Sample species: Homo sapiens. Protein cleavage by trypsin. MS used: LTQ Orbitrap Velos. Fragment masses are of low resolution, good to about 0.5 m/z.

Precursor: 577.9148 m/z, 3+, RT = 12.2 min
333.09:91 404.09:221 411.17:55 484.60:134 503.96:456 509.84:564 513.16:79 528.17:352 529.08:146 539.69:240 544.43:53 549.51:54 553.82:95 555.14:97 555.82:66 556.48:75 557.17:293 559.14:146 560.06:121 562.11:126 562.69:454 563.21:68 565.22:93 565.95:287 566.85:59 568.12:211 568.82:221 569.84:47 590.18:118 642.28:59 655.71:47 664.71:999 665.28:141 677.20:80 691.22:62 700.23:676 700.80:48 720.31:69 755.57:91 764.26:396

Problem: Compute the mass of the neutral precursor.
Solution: 1730.723 Da, the result of (m/z minus 1.00728) times 3.

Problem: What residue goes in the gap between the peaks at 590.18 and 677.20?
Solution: Gap: 87.02 | Match: serine (S) | Residue mass: 87.03

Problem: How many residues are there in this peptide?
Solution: The peptide is 15 residues long.

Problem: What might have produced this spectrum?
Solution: TCQAWSSM[Oxidation]TPHSHSR
Confidence: near certain, 98%

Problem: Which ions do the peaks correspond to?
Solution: 720.31 (y6), 411.17 (y7(2+)), 484.60 (y8(2+)), 528.17 (y9(2+)), 664.71 (y11(2+)), 700.23 (y12(2+)), 509.84 (y13(3+)), 333.09 (b3), 404.09 (b4), 590.18 (b5), 677.20 (b6), 555.14 (b10(2+)), 764.26 (b7 or y13(2+))